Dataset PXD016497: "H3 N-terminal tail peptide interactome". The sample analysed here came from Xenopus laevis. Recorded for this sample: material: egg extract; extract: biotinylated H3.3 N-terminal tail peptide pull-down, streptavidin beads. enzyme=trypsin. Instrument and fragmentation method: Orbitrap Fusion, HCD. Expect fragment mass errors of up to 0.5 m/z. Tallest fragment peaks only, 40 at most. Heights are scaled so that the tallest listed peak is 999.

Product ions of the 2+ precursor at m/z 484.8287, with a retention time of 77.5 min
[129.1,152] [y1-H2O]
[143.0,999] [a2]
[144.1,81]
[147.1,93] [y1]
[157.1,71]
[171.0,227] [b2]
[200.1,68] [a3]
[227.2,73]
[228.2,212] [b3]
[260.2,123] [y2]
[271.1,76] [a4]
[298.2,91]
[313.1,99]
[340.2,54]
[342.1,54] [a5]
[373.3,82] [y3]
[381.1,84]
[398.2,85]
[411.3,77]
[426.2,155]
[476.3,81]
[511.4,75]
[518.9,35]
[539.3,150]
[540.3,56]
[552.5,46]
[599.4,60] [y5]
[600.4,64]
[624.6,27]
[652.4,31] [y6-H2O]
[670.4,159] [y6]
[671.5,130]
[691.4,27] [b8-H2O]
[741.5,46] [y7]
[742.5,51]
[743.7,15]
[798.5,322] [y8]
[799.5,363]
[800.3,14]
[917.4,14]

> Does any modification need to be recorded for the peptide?
The answer is no.

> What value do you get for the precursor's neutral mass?
M = (m/z − 1.00728) × 2 = 967.643 Da.

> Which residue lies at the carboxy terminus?
Lysine [K].

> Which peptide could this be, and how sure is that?
GLGAALLLLK, probability 99%

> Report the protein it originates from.
MGC53679 protein (sart1.S, Q7ZYC1), residues 602 to 611.

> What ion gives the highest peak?
The signal at m/z 143.0 corresponds to a2, namely the first 2 residues (GL), charge 1+, minus CO.